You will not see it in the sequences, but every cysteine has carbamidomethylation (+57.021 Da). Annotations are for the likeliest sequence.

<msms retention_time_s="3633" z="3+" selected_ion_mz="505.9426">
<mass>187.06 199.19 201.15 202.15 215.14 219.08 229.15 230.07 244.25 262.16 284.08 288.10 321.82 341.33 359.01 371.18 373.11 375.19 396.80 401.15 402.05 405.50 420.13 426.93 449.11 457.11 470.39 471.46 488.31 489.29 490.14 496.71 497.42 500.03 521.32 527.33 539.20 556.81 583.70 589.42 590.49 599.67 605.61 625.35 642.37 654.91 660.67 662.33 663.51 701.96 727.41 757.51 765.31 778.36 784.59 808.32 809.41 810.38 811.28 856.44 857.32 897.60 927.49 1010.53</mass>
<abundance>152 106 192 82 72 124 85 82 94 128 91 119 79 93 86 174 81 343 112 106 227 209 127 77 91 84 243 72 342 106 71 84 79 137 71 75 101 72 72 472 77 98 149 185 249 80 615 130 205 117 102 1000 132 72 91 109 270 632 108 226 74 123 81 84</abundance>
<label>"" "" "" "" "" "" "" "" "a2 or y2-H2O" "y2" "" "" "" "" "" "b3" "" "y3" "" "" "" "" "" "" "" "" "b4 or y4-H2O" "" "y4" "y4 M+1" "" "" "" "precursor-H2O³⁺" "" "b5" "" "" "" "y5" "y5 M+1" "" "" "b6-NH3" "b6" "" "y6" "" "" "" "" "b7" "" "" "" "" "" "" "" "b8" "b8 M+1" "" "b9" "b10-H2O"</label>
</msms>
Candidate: RDVVGN[Deamidated]DVATILSR, firm, 98%
Modifications: deamidation on N6
Formula: C63H110N20O23
Calculated mass: 1514.8053 Da
Intensity explained: 46%
Cleavages seen: 9 of 13
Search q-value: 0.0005
Protein match: Actin-binding protein WASF2 (Wasf2, Q8BH43)
Position in protein: 461-474
Protein's organism: Mus musculus
Observed mass: 1514.806 Da
Residues the ladder does not order: R1-V3, V4-G5, S13-R14

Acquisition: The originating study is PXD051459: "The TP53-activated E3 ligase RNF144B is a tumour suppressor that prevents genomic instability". The specimen is from Mus musculus. The study asks which proteins the TP53 target E3 ubiquitin ligase RNF144B controls during suppression of transformation. Oncogene-expressing (E1A and HRas G12V) mouse embryonic fibroblasts carrying a control shRNA against Renilla luciferase or an shRNA against Rnf144b were compared by label-free steady-state proteomics in three biological replicates each. Recorded for this sample: material: oncogene-expressing (E1A, HRas G12V) mouse embryonic fibroblasts; genotype: control shRNA (Renilla); medium: DMEM with 10% FBS. For digestion, trypsin was used. How were the spectra acquired? On Orbitrap Eclipse, using HCD. Fragment tolerance: 0.5 m/z.